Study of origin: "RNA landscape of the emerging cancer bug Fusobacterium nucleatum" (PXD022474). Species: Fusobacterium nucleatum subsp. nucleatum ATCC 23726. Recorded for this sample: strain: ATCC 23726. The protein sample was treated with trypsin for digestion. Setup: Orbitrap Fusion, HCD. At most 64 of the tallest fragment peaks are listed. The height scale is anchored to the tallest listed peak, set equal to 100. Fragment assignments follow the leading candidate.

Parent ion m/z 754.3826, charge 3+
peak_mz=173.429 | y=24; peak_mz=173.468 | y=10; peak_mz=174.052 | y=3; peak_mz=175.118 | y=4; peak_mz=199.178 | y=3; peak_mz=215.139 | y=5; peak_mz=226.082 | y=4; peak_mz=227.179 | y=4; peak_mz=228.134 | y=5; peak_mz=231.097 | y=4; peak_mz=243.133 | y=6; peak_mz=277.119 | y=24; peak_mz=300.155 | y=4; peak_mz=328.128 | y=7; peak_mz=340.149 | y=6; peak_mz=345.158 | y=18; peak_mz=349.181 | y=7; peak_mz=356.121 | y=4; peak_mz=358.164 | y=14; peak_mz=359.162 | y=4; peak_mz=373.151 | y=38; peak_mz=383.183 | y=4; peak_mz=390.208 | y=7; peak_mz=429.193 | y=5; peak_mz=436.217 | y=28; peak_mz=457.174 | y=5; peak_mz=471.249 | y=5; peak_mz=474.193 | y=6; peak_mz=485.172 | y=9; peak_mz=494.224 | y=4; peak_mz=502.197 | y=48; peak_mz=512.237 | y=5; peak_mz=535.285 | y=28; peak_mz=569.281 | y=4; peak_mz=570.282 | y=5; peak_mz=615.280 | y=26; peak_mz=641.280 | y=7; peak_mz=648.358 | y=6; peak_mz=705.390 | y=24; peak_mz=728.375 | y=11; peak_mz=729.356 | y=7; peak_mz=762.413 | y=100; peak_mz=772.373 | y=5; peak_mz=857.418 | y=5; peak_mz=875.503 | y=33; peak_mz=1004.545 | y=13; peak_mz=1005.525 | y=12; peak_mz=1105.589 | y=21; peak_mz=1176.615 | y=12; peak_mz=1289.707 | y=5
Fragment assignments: {"175.12": "y1+ +R", "349.18": "y3+ +SS", "436.22": "y4+ +S", "535.29": "y5+ +V", "648.36": "y6+ +I", "705.39": "y7+ +G", "762.41": "y8+ +G", "875.50": "y9+ +I", "1004.55": "y10+ +E", "1105.59": "y11+ +T", "1176.62": "y12+ +A", "1289.71": "y13+ +L", "226.08": "b2+ +(pyro)-QN", "373.15": "b3+ +F", "502.20": "b4+ +E", "615.28": "b5+ +L", "728.38": "b6+ +L", "857.42": "b7+ +E", "356.12": "b3-NH3+", "485.17": "b4-NH3+", "345.16": "a3+", "215.14": "internal-EL-CO", "228.13": "internal-IGG", "231.10": "internal-TE", "243.13": "internal-EL", "277.12": "internal-FE", "300.16": "internal-DLA", "340.15": "internal-LED-H2O", "358.16": "internal-LED", "471.25": "internal-LLED"}
Potential peptides:
1) (pyro)-QNFELLEDLATEIGGIVSSSR, very high
Modifications: cyclisation to pyroglutamate on the N-terminus | Elemental formula: C98H157N25O36 | Theoretical neutral mass: 2260.1223 Da | Mass error: +1.6 ppm | Bond coverage: 18 of 20 | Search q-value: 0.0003 | Protein's organism: Fusobacterium nucleatum | Precursor neutral mass: 2260.126 Da | Order not shown by the fragments: Q1-N2